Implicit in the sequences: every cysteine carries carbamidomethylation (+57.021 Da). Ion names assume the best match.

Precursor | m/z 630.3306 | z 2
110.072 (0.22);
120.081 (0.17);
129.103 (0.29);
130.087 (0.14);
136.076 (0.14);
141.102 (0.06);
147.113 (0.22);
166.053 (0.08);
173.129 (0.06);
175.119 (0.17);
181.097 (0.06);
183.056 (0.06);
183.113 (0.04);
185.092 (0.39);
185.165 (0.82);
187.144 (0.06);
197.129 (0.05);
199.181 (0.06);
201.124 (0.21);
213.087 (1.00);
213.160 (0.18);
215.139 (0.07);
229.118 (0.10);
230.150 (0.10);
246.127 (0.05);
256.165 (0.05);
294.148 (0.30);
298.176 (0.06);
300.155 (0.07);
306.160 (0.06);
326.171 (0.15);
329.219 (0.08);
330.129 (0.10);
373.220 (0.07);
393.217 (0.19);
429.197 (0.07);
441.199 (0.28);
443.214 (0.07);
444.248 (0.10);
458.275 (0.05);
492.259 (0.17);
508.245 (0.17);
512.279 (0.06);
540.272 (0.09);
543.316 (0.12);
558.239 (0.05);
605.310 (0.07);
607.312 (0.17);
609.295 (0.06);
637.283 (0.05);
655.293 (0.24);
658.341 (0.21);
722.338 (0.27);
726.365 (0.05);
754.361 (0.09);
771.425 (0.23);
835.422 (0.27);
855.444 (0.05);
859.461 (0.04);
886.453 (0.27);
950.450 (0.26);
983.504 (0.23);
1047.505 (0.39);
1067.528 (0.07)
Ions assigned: y1-H2O 129.103, y1-NH3 130.087, y1 147.113, a2 185.165, b2 213.160, y2-CH4SO 230.150, y2 294.148, internal PDI 326.171, y3-CH4SO 329.219, internal DVD 330.129, y3 393.217, internal DVDV 429.197, internal PDID 441.199, internal DIDV 443.214, y4-CH4SO 444.248, y4 508.245, y5-CH4SO 543.316, y5 607.312, internal PDIDVD 655.293, y6-CH4SO 658.341, y6 722.338, y7-CH4SO 771.425, y7 835.422, y8-CH4SO 886.453, y8 950.450, y9-CH4SO 983.504, y9 1047.505
ID: LVPDIDVDVM(+15.99)K, 0.85 / LVPDLDVDVM(+15.99)K, 0.10
Leucine and isoleucine cannot be told apart here.
Modified residues: oxidation on M10
Precursor error: -1.0 ppm
Matched intensity: 58%
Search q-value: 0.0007
Order not fixed by the main ion series: L1-V2

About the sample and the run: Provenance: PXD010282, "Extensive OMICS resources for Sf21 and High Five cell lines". Species listed for the study: Spodoptera frugiperda and Trichoplusia ni. Protease: trypsin. Charge deconvolution was applied to those fragments whose charge was readable.